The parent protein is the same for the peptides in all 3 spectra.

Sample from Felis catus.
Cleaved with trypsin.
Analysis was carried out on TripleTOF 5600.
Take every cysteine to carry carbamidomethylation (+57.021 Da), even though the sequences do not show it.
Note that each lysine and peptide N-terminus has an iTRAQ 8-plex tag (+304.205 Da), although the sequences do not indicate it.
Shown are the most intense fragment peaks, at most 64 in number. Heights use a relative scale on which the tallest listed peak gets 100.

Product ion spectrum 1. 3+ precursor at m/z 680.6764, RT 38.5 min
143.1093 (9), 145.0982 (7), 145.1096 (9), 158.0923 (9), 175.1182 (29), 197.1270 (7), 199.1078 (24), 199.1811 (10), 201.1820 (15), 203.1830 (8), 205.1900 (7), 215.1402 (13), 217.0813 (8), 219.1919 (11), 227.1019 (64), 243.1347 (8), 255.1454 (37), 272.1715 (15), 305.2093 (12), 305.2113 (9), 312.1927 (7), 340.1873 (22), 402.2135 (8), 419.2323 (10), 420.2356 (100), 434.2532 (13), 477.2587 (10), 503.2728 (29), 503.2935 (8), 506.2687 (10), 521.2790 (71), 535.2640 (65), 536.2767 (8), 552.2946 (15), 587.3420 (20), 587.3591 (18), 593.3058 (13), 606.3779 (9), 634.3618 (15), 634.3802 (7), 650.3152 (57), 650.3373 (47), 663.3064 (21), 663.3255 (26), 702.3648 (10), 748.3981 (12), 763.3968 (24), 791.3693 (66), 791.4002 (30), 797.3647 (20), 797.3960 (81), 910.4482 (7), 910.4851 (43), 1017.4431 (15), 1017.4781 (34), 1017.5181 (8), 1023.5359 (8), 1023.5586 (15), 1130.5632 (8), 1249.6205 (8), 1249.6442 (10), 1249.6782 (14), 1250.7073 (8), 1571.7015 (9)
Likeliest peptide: DDQQPEIIFGSSFPR
Est. probability: 99%
Interpreted peaks: 420.2356 [b1], 797.3960 [y7], 791.3693 [b4], 535.2640 [b2], 227.1019 [int. PE], 650.3152 [y6], 910.4851 [y8], 255.1454 [y2-17], 1017.4781 [b6], 175.1182 [y1], 503.2728 [y9-18(2+)], 663.3255 [b3], 199.1078 [int. PE-28], 340.1873 [int. PEI], 1023.5586 [y9], 272.1715 [y2], 593.3058 [y5], 215.1402 [int. EI-28], 419.2323 [y3], 506.2687 [y4], 1249.6442 [y11], 158.0923 [y1-17], 305.2113 [tag ion], 1130.5632 [b7], 402.2135 [y3-17], 243.1347 [int. EI]

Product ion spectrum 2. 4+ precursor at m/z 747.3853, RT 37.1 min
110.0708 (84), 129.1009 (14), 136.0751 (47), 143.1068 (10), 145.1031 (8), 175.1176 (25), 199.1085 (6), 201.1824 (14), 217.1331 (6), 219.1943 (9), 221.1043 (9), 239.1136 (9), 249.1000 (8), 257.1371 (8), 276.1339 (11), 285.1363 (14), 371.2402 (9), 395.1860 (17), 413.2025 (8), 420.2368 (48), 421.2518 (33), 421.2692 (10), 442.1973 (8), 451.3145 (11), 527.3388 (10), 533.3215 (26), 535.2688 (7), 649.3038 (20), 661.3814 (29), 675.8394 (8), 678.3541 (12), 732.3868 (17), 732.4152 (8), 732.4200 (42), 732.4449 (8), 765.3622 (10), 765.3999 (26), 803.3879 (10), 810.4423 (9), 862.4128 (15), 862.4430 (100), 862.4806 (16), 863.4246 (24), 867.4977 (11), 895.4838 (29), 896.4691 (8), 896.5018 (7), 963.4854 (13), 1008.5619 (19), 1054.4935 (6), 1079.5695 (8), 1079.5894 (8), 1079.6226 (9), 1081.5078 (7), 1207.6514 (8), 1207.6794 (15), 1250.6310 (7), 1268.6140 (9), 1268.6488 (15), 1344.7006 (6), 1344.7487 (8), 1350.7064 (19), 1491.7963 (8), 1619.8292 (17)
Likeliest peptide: DIQAYLAQHFQVPAHTPSAADVFR
Est. probability: 99%
Interpreted peaks: 862.4430 [y8], 110.0708 [H immonium], 420.2368 [b1], 136.0751 [Y immonium], 732.4200 [b4], 421.2518 [y3], 895.4838 [b5], 661.3814 [b3], 765.3999 [y7], 533.3215 [b2], 175.1176 [y1], 1350.7064 [y13-17], 1008.5619 [b6], 1619.8292 [b11], 1268.6488 [y12], 963.4854 [y9], 678.3541 [y6], 276.1339 [int. FQ], 239.1136 [int. HT], 810.4423 [b11(2+)], 221.1043 [int. HT-18], 1207.6514 [b8], 1491.7963 [b10], 1079.5894 [b7], 675.8394 [y13-17(2+)], 1250.6310 [y12-18], 1344.7006 [b9], 199.1085 [int. TP]

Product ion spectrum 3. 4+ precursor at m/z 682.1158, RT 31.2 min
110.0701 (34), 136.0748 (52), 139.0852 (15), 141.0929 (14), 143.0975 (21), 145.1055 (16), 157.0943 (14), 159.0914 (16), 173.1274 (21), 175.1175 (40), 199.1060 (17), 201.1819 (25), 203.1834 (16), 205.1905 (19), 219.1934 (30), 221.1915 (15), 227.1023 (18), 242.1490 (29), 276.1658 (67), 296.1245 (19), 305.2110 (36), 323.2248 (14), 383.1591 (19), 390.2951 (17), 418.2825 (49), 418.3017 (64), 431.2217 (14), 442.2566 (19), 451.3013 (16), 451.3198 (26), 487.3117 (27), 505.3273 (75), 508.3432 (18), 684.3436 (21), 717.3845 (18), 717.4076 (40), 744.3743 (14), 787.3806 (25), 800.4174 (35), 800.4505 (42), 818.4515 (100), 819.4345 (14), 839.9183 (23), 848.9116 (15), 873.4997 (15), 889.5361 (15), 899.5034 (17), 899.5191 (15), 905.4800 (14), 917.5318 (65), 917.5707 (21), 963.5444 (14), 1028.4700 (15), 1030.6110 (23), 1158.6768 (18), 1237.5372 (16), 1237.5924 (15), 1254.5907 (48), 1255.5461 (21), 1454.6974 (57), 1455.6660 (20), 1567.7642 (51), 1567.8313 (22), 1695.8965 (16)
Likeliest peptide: ISPDTVLQLSLPESHGGREETR
Est. probability: 99%
Interpreted peaks: 818.4515 [b5], 505.3273 [b2], 276.1658 [y2], 917.5318 [b6], 418.3017 [b1], 1454.6974 [y13], 1567.7642 [y14], 1254.5907 [y11], 800.4505 [b5-18], 175.1175 [y1], 717.4076 [b4], 305.2110 [tag ion], 110.0701 [H immonium], 242.1490 [int. LQ], 487.3117 [b2-18], 787.3806 [y7-17], 1030.6110 [b7], 839.9183 [y15-17(2+)], 684.3436 [y12(2+)], 227.1023 [int. PE], 1158.6768 [b8], 390.2951 [a1], 199.1060 [int. PE-28], 1237.5372 [y11-17], 1028.4700 [y9], 899.5191 [b6-18]

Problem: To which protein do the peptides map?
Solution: Ring finger protein 213 (RNF213, A0ABI7Z923).